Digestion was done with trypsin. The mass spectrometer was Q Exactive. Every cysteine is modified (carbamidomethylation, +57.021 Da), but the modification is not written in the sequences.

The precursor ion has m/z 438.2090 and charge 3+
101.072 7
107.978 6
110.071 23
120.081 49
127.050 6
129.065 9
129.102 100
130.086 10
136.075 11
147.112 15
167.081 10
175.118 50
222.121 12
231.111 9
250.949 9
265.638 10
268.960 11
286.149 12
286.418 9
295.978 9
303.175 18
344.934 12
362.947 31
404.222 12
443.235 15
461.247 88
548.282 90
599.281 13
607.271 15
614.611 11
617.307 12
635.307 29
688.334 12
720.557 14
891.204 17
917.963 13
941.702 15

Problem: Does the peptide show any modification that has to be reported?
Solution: Nope.

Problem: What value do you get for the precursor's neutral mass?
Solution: 1311.605 Da = 3 × (m/z − 1.00728).

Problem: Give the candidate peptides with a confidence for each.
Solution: SKEFDASSGTQR
P(correct): 0.95

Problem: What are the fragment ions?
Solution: 175.118 [y1] | 303.175 [y2] | 404.222 [y3] | 461.247 [y4] | 548.282 [y5] | 635.307 [y6] | 607.271 [b5] | 286.149 [y2-NH3] | 443.235 [y4-H2O] | 222.121 [y4-H2O^2] | 265.638 [y5-H2O^2] | 617.307 [y6-H2O] | 688.334 [y7-H2O] | 101.072 [imm. Q] | 120.081 [imm. F]

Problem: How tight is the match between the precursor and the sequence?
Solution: Calculated m/z: 438.2091; error: -0.3 ppm.

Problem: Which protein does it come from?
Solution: Ig-like domain-containing protein (HMPREF9195_01375, A0AA87TGB8, Treponema medium), residues 367 to 378.

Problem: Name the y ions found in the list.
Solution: y1, y2, y3, y4, y5 and y6.

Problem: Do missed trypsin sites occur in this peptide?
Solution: Yes, 1; the enzyme did not cut after K2.